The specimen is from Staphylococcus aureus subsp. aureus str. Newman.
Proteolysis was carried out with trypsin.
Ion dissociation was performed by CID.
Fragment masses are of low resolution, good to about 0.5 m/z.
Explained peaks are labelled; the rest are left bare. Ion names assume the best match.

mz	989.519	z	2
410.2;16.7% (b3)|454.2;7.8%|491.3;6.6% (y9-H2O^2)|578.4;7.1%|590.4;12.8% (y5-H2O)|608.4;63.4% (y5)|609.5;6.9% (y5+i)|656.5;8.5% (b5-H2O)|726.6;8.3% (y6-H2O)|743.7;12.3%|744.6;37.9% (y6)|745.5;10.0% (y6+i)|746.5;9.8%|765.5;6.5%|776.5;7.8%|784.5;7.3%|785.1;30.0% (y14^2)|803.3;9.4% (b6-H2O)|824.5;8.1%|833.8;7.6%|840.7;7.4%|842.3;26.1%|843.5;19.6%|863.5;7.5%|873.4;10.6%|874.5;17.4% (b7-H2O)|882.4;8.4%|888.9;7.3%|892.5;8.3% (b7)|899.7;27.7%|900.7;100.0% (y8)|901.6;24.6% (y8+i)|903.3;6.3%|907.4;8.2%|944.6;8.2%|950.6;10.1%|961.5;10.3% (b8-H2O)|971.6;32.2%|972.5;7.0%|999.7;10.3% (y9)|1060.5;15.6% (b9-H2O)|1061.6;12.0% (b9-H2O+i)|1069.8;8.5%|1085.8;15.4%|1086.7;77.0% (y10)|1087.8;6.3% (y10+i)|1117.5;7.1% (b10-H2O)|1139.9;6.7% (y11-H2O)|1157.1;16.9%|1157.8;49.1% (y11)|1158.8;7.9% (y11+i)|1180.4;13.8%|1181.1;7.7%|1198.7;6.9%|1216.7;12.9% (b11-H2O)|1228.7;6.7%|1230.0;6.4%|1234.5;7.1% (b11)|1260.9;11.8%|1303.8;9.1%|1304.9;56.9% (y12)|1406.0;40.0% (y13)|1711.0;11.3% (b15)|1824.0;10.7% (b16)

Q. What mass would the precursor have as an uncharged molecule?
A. It comes to 1977.023 Da, via (m/z − 1.00728) × 2.

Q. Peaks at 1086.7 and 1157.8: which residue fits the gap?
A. The match is alanine (A): gap 71.1, residue mass 71.0.

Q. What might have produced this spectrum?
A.
#1 FFDYTFASVGVK[Label:13C(6)15N(2)]PNELK[Label:13C(6)15N(2)] | high, 99%

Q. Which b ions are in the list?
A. b3, b7, b11, b15 and b16.